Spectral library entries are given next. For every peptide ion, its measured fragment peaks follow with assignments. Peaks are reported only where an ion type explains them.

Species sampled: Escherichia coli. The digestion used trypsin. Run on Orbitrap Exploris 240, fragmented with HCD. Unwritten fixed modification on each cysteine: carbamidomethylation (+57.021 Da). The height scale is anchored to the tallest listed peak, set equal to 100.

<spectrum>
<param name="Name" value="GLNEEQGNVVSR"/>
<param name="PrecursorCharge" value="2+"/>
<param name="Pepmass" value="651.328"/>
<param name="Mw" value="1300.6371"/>
<masses>143.12 171.11 175.12 214.12 216.10 226.08 244.09 262.15 285.16 361.22 460.29 574.33 631.35 742.39 759.41 870.44 888.45 999.49 1017.49</masses>
<heights>68 28 28 7 12 13 39 35 17 38 16 14 100 18 72 11 76 10 41</heights>
<ann>"a2" "b2" "y1" "int. NV" "int. NE-CO" "int. NE-H2O" "int. NE" "y2" "b3" "y3" "y4" "y5" "y6" "y7-NH3" "y7" "y8-H2O" "y8" "y9-H2O" "y9"</ann>
</spectrum>
Conf.: 99%

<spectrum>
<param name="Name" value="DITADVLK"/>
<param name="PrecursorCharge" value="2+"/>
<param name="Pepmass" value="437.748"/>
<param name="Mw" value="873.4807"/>
<masses>129.10 130.09 147.11 201.12 229.12 260.20 288.12 387.19 474.30 545.33 646.38</masses>
<heights>15 6 14 100 7 13 16 9 8 6 42</heights>
<ann>"y1-H2O" "y1-NH3" "y1" "a2" "b2" "y2" "int. TAD" "int. TADV" "y4" "y5" "y6"</ann>
</spectrum>
Conf.: 95%

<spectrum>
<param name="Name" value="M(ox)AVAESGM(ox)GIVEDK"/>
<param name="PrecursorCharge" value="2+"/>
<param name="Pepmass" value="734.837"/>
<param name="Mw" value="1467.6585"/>
<masses>155.08 171.11 191.09 219.08 244.13 254.15 262.14 290.15 300.14 318.15 373.17 389.18 391.18 490.25 644.28 660.36 864.42 887.45 951.45 1016.49 1062.48 1080.50 1087.53 1151.53 1186.60 1250.59</masses>
<heights>11 5 53 80 9 27 20 13 5 100 14 9 14 28 5 16 13 21 26 11 7 23 37 44 13 15</heights>
<ann>"b2-CH4SO" "int. AV" "a2" "b2" "y2-H2O" "b3-CH4SO" "y2" "a3" "b3-H2O" "b3" "y3-H2O" "b4" "y3" "y4" "b7-H2O" "y6" "y8" "y9-CH4SO" "y9" "y10-CH4SO" "y10-H2O" "y10" "y11-CH4SO" "y11" "y12-CH4SO" "y12"</ann>
</spectrum>
Conf.: 99%